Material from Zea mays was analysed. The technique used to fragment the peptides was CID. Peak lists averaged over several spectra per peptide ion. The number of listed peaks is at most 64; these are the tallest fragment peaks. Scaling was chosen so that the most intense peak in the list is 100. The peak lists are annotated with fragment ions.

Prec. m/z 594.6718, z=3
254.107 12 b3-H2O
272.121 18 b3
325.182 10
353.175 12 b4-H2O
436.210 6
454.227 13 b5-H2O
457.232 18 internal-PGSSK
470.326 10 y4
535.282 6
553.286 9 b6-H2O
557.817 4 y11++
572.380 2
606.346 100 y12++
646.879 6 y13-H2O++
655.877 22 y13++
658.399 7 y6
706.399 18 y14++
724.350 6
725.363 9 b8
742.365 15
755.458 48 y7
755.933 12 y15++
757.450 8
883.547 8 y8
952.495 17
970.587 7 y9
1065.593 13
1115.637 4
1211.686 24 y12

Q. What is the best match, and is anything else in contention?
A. (+42.01)-AGTVTVPGSSKPSTPLLK, probability 99%

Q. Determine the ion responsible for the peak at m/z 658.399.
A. The peak at m/z 658.399 is y6: the last 6 residues (STPLLK), charge 1+.